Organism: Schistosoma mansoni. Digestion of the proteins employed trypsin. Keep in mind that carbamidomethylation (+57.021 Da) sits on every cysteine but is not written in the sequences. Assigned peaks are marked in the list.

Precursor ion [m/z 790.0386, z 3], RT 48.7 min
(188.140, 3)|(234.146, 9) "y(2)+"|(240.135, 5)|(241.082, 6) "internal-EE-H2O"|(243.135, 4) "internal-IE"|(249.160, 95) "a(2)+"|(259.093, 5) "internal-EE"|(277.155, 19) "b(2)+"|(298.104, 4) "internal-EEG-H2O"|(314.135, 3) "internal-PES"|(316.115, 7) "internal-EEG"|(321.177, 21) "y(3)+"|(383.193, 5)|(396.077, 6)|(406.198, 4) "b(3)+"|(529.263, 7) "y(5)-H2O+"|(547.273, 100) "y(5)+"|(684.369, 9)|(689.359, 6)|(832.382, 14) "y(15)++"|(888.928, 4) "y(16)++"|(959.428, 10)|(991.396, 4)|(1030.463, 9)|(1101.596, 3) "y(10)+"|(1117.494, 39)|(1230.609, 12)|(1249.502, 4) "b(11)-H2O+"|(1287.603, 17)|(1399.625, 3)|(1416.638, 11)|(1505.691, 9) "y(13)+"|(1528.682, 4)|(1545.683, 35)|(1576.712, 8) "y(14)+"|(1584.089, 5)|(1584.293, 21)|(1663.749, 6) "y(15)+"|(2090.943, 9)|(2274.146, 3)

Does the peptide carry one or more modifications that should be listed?
No, nothing to report.

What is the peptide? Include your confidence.
YIEEGLSACDEGLRIDPESSK
Estimated probability: 99%
Other possibilities: none close

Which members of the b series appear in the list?
b2 and b3.

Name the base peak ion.
The peak at m/z 547.273 belongs to y(5)+, i.e. the last 5 residues (PESSK), charge 1+.

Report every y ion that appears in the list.
y2, y3, y5, y10, y13, y14, y15 and y16.

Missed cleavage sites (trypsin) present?
Missed after R14; count 1.